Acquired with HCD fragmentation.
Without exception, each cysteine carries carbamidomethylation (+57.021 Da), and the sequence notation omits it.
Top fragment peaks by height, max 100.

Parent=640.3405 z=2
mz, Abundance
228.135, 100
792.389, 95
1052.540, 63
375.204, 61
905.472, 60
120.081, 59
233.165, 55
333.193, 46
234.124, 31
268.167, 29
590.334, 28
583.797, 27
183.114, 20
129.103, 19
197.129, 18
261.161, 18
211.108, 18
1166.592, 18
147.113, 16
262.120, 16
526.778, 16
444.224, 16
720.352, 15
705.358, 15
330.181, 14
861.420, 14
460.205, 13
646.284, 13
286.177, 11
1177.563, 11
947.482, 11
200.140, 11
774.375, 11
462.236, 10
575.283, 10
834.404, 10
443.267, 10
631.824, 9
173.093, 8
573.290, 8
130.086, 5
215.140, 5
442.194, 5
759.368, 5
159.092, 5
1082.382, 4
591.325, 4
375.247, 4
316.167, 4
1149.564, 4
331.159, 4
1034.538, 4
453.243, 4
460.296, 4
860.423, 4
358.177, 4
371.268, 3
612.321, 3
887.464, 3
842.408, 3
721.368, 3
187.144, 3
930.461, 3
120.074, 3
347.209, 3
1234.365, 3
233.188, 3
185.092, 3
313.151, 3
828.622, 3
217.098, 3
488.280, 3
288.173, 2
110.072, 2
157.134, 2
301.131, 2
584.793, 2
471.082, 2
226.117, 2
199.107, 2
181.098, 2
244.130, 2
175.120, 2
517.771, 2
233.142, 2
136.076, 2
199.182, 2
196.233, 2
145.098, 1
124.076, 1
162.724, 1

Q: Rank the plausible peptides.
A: INFISDKEWK - 99%

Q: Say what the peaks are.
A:
228.14: b2
792.39: y6
1052.54: y8
375.20: b3
905.47: y7
120.08: immonium F
233.17: internal-FI-28
333.19: y2
234.12: internal-NF-28
590.33: y4
583.80: y9^2+
129.10: y1-18
261.16: internal-FI
211.11: b2-17
1166.59: y9
147.11: y1
262.12: internal-NF
526.78: y8^2+
444.22: y3-18
705.36: y5
460.21: internal-SDKE
947.48: b8
200.14: a2
774.38: y6-18
462.24: y3
575.28: y9-17^2+
631.82: prec-17^2+
130.09: y1-17
159.09: immonium W
316.17: y2-17
1149.56: y9-17
331.16: internal-SDK
1034.54: y8-18
453.24: y7^2+
460.30: a4
358.18: b3-17
887.46: y7-18
930.46: b8-17
347.21: a3
313.15: internal-SDK-18
488.28: b4
244.13: internal-DK
517.77: y8-18^2+

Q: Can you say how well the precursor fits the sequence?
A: Compared with the calculated m/z (640.3377), the error amounts to +4.4 ppm.